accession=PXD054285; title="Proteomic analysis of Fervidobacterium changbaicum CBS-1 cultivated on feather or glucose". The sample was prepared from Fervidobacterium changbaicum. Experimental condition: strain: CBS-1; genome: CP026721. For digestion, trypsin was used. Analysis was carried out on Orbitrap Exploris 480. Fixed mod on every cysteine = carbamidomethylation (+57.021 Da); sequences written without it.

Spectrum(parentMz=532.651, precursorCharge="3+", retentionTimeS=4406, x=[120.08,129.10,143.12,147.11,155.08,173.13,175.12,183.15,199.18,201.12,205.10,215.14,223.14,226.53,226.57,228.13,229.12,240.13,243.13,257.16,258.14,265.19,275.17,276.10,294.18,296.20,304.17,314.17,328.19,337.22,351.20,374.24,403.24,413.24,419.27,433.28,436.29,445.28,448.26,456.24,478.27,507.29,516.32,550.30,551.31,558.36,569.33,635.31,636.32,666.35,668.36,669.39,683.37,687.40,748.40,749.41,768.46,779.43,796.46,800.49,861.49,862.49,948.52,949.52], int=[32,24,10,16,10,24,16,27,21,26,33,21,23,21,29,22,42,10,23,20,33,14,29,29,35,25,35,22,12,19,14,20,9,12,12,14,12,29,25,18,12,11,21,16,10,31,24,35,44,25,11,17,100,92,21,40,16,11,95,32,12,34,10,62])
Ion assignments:
* 147.11 = y1 +K
* 275.17 = y2 +Q
* 374.24 = y3 +V
* 445.28 = y4 +A
* 223.14 = y4++
* 558.36 = y5 +L
* 687.40 = y6 +E
* 800.49 = y7 +I
* 456.24 = b4
* 569.33 = b5 +I
* 683.37 = b6 +N
* 796.46 = b7 +I
* 129.10 = y1-H2O
* 257.16 = y2-H2O
* 258.14 = y2-NH3
* 669.39 = y6-H2O
* 551.31 = b5-H2O
* 666.35 = b6-NH3
* 779.43 = b7-NH3
* 768.46 = a7
* 314.17 = internal ELA
* 413.24 = internal ELAV
* 668.36 = internal PETINI
Plausible peptides:
- KPETINIIELAVQK (confidence 0.99)
Modified residues: none | Monoisotopic mass: 1594.9294 Da | Neutral mass: 1594.931 Da | Residues the ladder does not order: K1-T4